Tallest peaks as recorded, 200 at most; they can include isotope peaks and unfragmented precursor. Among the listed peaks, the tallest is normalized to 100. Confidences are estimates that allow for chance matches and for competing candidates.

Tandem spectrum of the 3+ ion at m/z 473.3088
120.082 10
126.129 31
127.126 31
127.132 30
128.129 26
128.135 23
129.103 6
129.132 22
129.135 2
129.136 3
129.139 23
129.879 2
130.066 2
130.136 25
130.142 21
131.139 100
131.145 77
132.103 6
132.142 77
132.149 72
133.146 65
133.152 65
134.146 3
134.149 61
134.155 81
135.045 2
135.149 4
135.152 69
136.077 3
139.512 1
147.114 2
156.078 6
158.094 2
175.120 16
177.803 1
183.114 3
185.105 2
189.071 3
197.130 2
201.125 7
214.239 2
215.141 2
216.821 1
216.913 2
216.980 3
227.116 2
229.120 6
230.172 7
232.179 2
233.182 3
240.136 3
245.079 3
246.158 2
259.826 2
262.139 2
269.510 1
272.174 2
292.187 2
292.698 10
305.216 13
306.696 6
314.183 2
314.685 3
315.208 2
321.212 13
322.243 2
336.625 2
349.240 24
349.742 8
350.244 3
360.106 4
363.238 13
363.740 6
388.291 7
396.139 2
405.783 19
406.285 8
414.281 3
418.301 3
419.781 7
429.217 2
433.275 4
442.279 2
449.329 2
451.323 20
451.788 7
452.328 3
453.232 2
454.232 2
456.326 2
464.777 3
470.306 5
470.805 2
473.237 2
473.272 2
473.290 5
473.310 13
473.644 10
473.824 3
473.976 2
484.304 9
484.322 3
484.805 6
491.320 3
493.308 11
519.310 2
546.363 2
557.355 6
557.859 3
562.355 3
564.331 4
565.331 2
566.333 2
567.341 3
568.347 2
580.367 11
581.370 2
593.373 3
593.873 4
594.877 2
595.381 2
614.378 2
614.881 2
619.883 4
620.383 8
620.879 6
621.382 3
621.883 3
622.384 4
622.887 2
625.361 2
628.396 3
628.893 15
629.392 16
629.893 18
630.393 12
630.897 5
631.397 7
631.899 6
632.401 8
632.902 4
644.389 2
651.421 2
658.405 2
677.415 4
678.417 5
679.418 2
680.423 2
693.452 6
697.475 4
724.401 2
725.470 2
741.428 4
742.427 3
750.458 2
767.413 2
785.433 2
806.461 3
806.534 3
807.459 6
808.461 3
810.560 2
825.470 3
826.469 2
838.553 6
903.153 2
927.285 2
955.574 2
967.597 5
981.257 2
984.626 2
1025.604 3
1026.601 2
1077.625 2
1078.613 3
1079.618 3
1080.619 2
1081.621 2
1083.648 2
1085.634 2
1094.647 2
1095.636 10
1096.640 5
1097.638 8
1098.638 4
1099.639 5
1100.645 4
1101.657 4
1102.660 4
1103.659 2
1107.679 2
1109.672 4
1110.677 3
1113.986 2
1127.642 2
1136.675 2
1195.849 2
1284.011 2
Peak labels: 451.323 [y1] | 580.367 [y2] | 693.452 [y3] | 418.301 [b1] | 725.470 [b4] | 363.238 [b4²⁺] | 838.553 [b5] | 419.781 [b5²⁺] | 967.597 [b6] | 484.304 [b6²⁺] | 562.355 [y2-H2O] | 697.475 [a4] | 810.560 [a5] | 473.310 [p³⁺] | 305.216 [whole tag] | 126.129 [tag reporter] | 127.126 [tag reporter] | 127.132 [tag reporter] | 128.129 [tag reporter] | 128.135 [tag reporter] | 129.132 [tag reporter] | 129.135 [tag reporter] | 129.136 [tag reporter] | 129.139 [tag reporter] | 130.136 [tag reporter] | 130.142 [tag reporter] | 131.139 [tag reporter] | 131.145 [tag reporter] | 132.142 [tag reporter] | 132.149 [tag reporter] | 133.146 [tag reporter] | 133.152 [tag reporter] | 134.146 [tag reporter] | 134.149 [tag reporter] | 134.155 [tag reporter] | 135.149 [tag reporter] | 135.152 [tag reporter] | 363.740 [b4²⁺+i] | 452.328 [y1+i] | 473.644 [p³⁺+i] | 473.976 [p³⁺+2i] | 484.805 [b6²⁺+i] | 581.370 [y2+i]
Possible peptides:
  (+304.21)-IHVALEK(+304.21), probability 0.75
Neutral mass: 1416.905 Da

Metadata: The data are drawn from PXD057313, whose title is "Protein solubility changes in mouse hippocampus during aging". This one is from Mus musculus. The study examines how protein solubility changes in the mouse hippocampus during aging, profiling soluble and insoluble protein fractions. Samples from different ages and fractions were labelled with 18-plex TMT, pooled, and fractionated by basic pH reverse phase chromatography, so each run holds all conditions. Proteins were proteolysed with trypsin. Recorded with HCD fragmentation (instrument: Orbitrap Exploris 480).